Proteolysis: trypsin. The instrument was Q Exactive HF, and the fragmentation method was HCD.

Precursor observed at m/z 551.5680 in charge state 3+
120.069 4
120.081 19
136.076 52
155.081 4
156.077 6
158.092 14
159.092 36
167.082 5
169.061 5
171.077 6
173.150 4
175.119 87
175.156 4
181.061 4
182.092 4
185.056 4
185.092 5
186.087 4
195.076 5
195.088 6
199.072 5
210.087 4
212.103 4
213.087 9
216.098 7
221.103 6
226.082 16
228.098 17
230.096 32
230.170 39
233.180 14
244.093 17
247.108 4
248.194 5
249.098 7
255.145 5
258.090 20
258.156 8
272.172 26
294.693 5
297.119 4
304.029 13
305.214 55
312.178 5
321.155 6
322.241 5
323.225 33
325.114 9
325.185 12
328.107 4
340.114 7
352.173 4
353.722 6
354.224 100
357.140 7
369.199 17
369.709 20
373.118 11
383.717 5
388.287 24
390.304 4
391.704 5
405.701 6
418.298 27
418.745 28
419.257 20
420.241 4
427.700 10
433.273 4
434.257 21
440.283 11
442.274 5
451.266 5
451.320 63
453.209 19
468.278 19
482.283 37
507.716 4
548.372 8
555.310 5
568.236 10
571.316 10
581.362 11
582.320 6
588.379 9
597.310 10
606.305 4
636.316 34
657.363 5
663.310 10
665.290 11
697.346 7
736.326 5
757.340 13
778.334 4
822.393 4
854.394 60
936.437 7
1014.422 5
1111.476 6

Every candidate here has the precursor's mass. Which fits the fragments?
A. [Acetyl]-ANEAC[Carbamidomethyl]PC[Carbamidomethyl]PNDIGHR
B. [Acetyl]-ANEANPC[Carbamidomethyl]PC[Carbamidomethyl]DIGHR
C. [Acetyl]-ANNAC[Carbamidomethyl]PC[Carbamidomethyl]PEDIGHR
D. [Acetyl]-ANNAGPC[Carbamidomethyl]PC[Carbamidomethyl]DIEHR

Pick B, [Acetyl]-ANEANPC[Carbamidomethyl]PC[Carbamidomethyl]DIGHR. The b and y ion matches total 7 for A, 13 for B, 6 for C and 3 for D.

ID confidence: 99%
Fragment ions: 158.09 = y1-17, 175.12 = y1, 210.09 = b2-18, 228.10 = b2, 312.18 = y2, 340.11 = b3-17, 352.17 = y3-17, 357.14 = b3, 369.20 = y3, 373.12 = int. PC[Carbamidomethyl]D, 427.70 = y7^2, 482.28 = y4, 507.72 = y8^2, 597.31 = y5, 757.34 = y6, 854.39 = y7, 1014.42 = y8, 1111.48 = y9